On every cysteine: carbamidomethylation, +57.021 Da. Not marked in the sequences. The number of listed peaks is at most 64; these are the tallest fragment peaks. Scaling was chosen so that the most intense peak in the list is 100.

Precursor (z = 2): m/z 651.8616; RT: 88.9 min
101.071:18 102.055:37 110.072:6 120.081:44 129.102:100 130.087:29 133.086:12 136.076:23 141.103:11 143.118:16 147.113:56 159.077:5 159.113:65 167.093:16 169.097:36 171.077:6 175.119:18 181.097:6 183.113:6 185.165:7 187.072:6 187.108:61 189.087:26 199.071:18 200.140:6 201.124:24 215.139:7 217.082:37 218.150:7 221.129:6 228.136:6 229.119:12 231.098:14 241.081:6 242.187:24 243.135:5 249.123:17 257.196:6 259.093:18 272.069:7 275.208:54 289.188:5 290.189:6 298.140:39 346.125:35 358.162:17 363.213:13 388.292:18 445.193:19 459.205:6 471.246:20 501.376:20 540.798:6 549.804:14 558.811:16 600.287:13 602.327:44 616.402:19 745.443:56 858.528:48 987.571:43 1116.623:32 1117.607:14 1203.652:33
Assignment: VSEEIEDIIKK
How sure: firm, 99%
Other possibilities: n/a
Chemical formula: C57H99N13O21 | Calculated mass: 1301.7078 Da | Precursor mass error: +0.6 ppm | Bonds covered: 10 of 10 | From protein: Gamma-glutamylcyclotransferase (GGCT, O75223) | Protein positions: 172-182 | Species: Homo sapiens | Neutral mass: 1301.709 Da
Peak annotations: {"147.113": "y1", "275.208": "y2", "388.292": "y3", "501.376": "y4", "616.402": "y5", "745.443": "y6", "858.528": "y7", "987.571": "y8", "1116.623": "y9", "558.811": "y9++", "1203.652": "y10", "602.327": "y10++", "187.108": "b2", "445.193": "b4", "129.102": "y1-H2O", "130.087": "y1-NH3", "257.196": "y2-H2O", "549.804": "y9-H2O++", "169.097": "b2-H2O", "298.140": "b3-H2O", "159.113": "a2", "189.087": "SE-CO internal", "199.071": "SE-H2O internal", "201.124": "DI-CO internal", "215.139": "EI-CO internal", "217.082": "SE internal", "229.119": "DI internal", "231.098": "EE-CO internal", "241.081": "EE-H2O internal", "242.187": "IK internal", "243.135": "EI internal", "259.093": "EE internal", "346.125": "SEE internal", "358.162": "IED internal", "459.205": "SEEI internal", "471.246": "IEDI internal", "102.055": "imm E"}

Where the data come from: Organism(s): Homo sapiens. Experimental condition: material: skin stratum corneum (tape strip); clinical group: normal skin. Digested with trypsin. Spectra were recorded on Q Exactive using HCD fragmentation.